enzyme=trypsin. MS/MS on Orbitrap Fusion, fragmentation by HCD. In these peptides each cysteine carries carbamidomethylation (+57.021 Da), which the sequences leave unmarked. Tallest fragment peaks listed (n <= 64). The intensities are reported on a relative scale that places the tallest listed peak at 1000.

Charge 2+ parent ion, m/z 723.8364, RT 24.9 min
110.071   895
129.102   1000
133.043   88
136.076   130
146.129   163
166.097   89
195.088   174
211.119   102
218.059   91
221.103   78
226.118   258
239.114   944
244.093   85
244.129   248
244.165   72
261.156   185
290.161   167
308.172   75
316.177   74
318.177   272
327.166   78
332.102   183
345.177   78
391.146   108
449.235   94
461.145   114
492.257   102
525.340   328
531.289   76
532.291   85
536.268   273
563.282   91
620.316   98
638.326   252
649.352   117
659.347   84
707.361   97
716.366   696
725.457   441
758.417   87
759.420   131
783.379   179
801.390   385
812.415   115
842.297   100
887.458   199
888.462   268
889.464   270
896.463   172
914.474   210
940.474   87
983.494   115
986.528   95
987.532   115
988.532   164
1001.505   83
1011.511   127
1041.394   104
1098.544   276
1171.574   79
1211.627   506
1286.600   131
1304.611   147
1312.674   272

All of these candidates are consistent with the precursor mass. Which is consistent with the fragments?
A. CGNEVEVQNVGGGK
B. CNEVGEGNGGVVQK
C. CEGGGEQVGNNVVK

A, sequence CGNEVEVQNVGGGK. Matches among the b and y ions: 10 for A, 2 for B and 2 for C.

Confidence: confident, 99%
Ion assignments: 129.102 = y1-H2O; 133.043 = a1; 218.059 = b2; 244.129 = y3-NH3; 261.156 = y3; 318.177 = y4; 332.102 = b3; 461.145 = b4; 531.289 = y6; 659.347 = y7; 758.417 = y8; 887.458 = y9; 986.528 = y10; 987.532 = y10 isotope; 1098.544 = y11-NH3